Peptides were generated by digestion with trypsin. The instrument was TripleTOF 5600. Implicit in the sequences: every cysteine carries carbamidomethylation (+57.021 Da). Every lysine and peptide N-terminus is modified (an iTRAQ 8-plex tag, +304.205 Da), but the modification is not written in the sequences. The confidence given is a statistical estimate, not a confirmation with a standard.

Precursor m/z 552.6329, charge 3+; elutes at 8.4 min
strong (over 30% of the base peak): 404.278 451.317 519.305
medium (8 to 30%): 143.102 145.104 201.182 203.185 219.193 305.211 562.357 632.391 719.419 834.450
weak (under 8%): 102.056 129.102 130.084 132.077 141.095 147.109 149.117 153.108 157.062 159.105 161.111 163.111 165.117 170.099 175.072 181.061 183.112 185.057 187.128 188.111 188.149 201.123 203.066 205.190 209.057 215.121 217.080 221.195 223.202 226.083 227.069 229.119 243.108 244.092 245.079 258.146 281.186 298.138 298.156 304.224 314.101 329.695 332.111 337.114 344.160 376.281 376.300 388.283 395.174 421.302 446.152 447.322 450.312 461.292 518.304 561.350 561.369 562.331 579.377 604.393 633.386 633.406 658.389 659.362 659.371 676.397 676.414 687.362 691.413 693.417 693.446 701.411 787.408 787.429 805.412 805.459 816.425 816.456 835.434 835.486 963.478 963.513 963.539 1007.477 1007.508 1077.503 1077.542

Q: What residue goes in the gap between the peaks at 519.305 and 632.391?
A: A residue mass of 113.084, that of leucine or isoleucine (L/I), matches the observed gap of 113.086.

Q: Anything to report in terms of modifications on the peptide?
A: No, nothing to report.

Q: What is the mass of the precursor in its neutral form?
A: Evaluating 3 × (m/z − 1.00728) gives 1654.877 Da.

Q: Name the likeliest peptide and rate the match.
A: {"VDISDENQK": 0.99}

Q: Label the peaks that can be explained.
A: imm. E at 102.056; internal SD-CO at 175.072; internal IS-H2O at 183.112; internal SD-H2O at 185.057; internal IS at 201.123; internal SD at 203.066; internal EN-H2O at 226.083; internal DI at 229.119; internal NQ at 243.108; internal EN at 244.092; intact tag at 305.211; internal SDE at 332.111; a1 at 376.281; b1 at 404.278; internal SDEN at 446.152; y1 at 451.317; b2 at 519.305; y2-H2O at 561.369; y2-NH3 at 562.357; y2 at 579.377; a3 at 604.393; b3 at 632.391; y3-NH3 at 676.397; y3 at 693.417; b4-H2O at 701.411; b4 at 719.419; b5 at 834.450; b6 at 963.478; y6-NH3 at 1007.508; b7 at 1077.542